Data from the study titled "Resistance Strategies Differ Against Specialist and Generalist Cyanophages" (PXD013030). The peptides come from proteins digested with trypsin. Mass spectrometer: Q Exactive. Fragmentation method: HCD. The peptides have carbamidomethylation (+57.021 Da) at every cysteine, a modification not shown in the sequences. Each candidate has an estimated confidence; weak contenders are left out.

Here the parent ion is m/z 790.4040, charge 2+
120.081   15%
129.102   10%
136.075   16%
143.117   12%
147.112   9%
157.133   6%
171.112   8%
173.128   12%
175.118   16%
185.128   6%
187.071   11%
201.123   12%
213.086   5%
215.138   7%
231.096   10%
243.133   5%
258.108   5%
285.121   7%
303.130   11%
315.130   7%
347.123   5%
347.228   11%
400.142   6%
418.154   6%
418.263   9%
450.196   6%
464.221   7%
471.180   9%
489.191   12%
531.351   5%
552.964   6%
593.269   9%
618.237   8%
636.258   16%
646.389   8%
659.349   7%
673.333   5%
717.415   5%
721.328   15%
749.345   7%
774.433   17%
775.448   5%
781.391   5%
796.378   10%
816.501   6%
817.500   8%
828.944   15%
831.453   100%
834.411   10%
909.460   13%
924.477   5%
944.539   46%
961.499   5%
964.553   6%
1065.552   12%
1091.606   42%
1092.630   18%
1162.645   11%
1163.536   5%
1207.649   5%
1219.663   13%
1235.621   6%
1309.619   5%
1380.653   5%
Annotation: y1 at 147.112 | y3 at 347.228 | y4 at 418.263 | y5 at 531.351 | y7 at 717.415 | y8 at 774.433 | y9 at 831.453 | y10 at 944.539 | y11 at 1091.606 | y12 at 1162.645 | y13 at 1219.663 | b2 at 187.071 | b5 at 418.154 | b6 at 489.191 | b7 at 636.258 | b8 at 749.345 | y1-H2O at 129.102 | b5-H2O at 400.142 | b6-H2O at 471.180 | parent-H2O 2+ at 781.391 | int. IG-CO at 143.117 | int. LA-CO at 157.133 | int. IG at 171.112 | int. SL-CO at 173.128 | int. LA at 185.128 | int. SL at 201.123 | int. EL-CO at 215.138 | int. EL at 243.133 | int. SSGA at 303.130 | imm F at 120.081
Top hit: ADSSGAFIGGGELASLK
Chance of being right: 99%
Not ruled out: none
Modified residues: none
Elemental formula: C68H110N18O25
Calculated monoisotopic mass: 1578.7890 Da
Share of listed intensity explained: 61%
Bond coverage: 12 of 16
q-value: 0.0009
Neutral mass: 1578.793 Da
Residues the ladder does not order: A1-D2, G11-E12, S15-L16